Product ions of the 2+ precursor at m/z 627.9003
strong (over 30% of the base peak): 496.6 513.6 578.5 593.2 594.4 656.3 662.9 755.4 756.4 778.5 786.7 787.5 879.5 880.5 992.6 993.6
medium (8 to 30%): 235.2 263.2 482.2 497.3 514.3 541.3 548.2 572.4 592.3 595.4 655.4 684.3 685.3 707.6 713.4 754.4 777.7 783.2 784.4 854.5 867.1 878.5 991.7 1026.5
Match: VYLGDIPLK(+4.03)TK(+4.03) (0.99)
Molecular formula: C59H91[2H]8N13O16
Calculated mass: 1253.7835 Da
Bond coverage: 6 of 10
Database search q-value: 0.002
Organism: Homo sapiens
Assigned peaks: 879.5 y8, 594.4 y5, 992.6 y9, 578.5 y10²⁺, 993.6 y9 isotope, 880.5 y8 isotope, 707.6 y6, 497.3 y4, 595.4 y5 isotope, 235.2 a2 or y2-NH3, 548.2 b5, 263.2 b2

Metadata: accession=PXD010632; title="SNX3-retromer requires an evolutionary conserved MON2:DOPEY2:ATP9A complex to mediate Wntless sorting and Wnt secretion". Origin (species): Homo sapiens. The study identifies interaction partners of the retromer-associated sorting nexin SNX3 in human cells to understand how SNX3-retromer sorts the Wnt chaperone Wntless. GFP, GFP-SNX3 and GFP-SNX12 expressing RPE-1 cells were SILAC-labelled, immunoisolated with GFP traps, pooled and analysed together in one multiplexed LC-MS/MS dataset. Conditions of this sample: strain: RPE-1; material: cell lysate; extract: GFP nanotrap immunoprecipitation; silac channels: GFP (light), GFP-SNX3 (medium), GFP-SNX12 (heavy). Proteins were subjected to digestion with trypsin. Tandem mass spectra were obtained on LTQ Orbitrap Velos by means of CID fragmentation. Low-resolution MS/MS; allow 0.5 m/z on fragment masses.